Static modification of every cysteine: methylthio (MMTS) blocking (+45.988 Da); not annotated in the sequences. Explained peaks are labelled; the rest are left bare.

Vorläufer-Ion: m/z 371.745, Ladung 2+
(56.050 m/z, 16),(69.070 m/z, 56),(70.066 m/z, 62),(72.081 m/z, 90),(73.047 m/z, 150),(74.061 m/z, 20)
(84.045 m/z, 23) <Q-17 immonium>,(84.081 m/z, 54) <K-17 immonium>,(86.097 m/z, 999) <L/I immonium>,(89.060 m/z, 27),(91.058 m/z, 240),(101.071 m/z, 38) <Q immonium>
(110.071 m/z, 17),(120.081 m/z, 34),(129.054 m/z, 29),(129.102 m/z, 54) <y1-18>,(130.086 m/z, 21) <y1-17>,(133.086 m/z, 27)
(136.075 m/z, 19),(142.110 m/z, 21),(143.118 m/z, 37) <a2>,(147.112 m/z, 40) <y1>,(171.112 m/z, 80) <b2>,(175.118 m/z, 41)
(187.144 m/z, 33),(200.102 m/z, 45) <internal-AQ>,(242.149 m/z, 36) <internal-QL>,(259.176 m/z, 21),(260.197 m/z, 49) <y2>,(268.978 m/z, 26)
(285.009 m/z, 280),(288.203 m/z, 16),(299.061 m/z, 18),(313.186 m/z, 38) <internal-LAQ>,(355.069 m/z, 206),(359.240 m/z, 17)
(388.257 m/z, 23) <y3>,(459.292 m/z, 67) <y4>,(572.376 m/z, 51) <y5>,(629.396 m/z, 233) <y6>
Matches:
- IGLAQLK (0.99)
Modifications: none
Theoretical neutral mass: 741.4749 Da
Explained intensity: 56%
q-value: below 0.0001
Protein: Protein TOM71 (TOM71, P38825)
Protein's organism: Saccharomyces cerevisiae
Observed mass: 741.475 Da
Order taken from the database: none

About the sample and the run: The sample was obtained from Saccharomyces cerevisiae. The sample: material: whole cell lysate, affinity pulldown eluate; medium: YPD; time: mid-exponential phase. Digestion of the proteins employed trypsin. Instrument: Q Exactive.